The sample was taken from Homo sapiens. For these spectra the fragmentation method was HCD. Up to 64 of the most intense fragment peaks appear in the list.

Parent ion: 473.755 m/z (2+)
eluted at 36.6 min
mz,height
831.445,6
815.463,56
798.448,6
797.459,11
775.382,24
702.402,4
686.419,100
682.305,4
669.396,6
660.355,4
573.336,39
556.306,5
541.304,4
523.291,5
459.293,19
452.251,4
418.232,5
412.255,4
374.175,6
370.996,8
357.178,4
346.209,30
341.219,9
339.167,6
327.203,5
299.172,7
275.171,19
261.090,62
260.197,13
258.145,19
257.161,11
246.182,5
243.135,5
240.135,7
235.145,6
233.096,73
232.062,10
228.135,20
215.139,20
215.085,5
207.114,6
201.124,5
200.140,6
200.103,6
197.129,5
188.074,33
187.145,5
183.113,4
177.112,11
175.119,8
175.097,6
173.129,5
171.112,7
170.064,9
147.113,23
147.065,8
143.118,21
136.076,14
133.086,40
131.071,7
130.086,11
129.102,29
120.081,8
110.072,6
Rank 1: MELNLAQK (confidence 99%)
Formula: C40H71N11O13S
Bonds covered: 7 of 7
Protein: Prefoldin subunit 3 (VBP1, P61758)
Precursor neutral mass: 945.495 Da
Order not fixed by the main ion series: none
Peaks accounted for:
y1	147.113
y2	275.171
y3	346.209
y4	459.293
y5	573.336
y6	686.419
y7	815.463
b2	261.090
b3	374.175
y1-H2O	129.102
y1-NH3	130.086
y2-H2O	257.161
y2-NH3	258.145
y5-NH3	556.306
y6-NH3	669.396
y7-H2O	797.459
a2	233.096
internal-AQ	200.103
internal-LN-CO	200.140
internal-EL-CO	215.139
internal-LN	228.135
internal-EL	243.135
internal-NLA	299.172
internal-ELN-H2O	339.167
internal-LNL	341.219
internal-ELN	357.178
internal-LNLA	412.255